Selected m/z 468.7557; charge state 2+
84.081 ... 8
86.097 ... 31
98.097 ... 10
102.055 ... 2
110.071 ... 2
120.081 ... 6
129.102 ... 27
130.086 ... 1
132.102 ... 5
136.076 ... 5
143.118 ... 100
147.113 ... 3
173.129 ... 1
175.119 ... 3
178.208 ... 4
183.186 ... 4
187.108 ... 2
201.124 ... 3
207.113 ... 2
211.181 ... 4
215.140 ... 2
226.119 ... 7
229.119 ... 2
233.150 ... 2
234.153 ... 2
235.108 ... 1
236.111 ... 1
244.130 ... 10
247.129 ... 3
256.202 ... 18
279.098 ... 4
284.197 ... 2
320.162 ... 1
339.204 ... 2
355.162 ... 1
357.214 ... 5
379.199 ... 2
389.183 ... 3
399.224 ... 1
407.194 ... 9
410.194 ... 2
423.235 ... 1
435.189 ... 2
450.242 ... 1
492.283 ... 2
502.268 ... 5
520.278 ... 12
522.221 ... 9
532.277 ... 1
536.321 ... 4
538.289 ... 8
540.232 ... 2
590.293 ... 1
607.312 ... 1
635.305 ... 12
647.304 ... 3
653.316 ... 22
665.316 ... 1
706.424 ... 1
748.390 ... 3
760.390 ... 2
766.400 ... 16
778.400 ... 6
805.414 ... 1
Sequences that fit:
#1 (+42.01)-IKN(+0.98)KN(+0.98)YL - high
Mass error: +0.5 ppm
Matched intensity: 32%
Neutral mass: 935.497 Da
Fragment annotation: {"y(1)": 132.102, "y(3)": 410.194, "y(4)": 538.289, "y(5)": 653.316, "b(2)": 284.197, "b(3)": 399.224, "b(6)": 805.414, "y(4)-H2O": 520.278, "a(2)": 256.202, "int(KN(+0.98)Y)": 407.194, "int(N(+0.98)KN(+0.98)Y)": 522.221, "immonium K-NH3": 84.081, "immonium L/I": 86.097, "immonium Y": 136.076}

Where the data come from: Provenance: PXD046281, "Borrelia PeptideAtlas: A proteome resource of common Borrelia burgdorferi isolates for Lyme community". Source organism: Borreliella burgdorferi. Conditions of this sample: run type: fraction series; strain: B31-5A4; extract: total proteome, high pH reversed-phase fractionation; fraction: fraction 11.